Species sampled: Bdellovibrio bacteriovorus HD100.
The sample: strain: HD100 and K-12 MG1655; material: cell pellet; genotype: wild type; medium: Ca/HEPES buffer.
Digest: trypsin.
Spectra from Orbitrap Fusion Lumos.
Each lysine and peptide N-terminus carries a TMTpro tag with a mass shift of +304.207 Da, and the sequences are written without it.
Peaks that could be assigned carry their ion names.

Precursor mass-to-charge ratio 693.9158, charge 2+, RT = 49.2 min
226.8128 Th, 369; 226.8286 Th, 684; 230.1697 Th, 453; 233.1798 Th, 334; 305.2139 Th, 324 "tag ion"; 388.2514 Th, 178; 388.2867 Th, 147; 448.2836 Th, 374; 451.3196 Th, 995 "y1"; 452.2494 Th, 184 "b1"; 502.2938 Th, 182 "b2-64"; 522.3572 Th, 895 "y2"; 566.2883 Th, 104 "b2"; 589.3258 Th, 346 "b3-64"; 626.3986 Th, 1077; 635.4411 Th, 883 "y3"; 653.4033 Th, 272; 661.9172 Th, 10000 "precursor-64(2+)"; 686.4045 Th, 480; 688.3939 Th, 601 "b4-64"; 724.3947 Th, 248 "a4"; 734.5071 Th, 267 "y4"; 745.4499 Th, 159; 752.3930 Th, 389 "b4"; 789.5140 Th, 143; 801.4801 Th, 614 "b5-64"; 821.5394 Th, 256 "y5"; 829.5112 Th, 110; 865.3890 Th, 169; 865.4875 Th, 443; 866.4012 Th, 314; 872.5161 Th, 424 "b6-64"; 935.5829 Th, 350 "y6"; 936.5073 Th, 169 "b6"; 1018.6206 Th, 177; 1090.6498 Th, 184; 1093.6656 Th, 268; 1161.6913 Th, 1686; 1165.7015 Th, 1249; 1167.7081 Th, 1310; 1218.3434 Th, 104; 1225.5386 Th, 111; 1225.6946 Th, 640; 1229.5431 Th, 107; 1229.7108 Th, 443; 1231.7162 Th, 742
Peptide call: M(ox)NSVLAK - firm
Modifications: oxidation on M1
Calculated mass: 1385.8198 Da
Bond coverage: 6 of 6
Protein: Uncharacterized protein (Bd0874, Q6MPI0)
Protein's organism: Bdellovibrio bacteriovorus
Precursor neutral mass: 1385.817 Da
Residues the ladder does not order: none